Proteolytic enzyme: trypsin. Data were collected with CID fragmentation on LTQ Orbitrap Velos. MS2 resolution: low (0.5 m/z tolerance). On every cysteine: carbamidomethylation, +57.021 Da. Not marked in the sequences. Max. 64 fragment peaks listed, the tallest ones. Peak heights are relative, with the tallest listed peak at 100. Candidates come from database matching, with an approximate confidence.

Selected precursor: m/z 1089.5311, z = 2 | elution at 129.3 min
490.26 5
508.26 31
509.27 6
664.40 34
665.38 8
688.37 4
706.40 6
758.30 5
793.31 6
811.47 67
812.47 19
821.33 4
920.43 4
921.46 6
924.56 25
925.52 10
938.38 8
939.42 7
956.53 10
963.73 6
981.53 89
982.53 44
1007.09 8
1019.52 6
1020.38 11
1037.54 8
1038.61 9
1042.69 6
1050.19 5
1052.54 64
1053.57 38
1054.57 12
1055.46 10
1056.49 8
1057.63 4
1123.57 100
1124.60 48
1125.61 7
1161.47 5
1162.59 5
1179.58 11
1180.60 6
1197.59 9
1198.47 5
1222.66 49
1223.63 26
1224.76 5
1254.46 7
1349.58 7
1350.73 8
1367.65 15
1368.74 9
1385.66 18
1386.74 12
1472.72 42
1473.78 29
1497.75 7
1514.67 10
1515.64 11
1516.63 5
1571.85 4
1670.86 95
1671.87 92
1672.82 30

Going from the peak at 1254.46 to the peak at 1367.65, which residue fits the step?
The separation is 113.19, consistent with leucine or isoleucine (L/I) at residue mass 113.08.

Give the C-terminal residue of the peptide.
Residue: phenylalanine (F).

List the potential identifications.
FNEDTVSYVAAGIFRPGTSF
Confidence: secure

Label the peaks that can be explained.
1123.57 y11; 1670.86 b15; 1671.87 b15 isotope; 981.53 y9; 811.47 y7; 1052.54 y10; 1222.66 y12; 1124.60 y11 isotope; 982.53 y9 isotope; 1472.72 y14; 1053.57 y10 isotope; 664.40 y6; 508.26 y5; 1473.78 y14 isotope; 1223.63 y12 isotope; 924.56 y8; 812.47 y7 isotope; 1385.66 y13; 1367.65 b13; 1386.74 y13 isotope; 1515.64 b14 isotope; 1179.58 b11-H2O; 1514.67 b14; 956.53 b8; 1055.46 b9; 925.52 y8 isotope; 1197.59 b11; 665.38 y6 isotope; 1037.54 b9-H2O; 1350.73 b13-NH3; 1056.49 b9 isotope; 938.38 b8-H2O; 1497.75 b14-NH3; 1349.58 b13-H2O; 1254.46 b12; 706.40 b6; 793.31 b7; 509.27 y5 isotope; 490.26 y5-H2O; 1198.47 b11 isotope; 688.37 b6-H2O; 1571.85 y15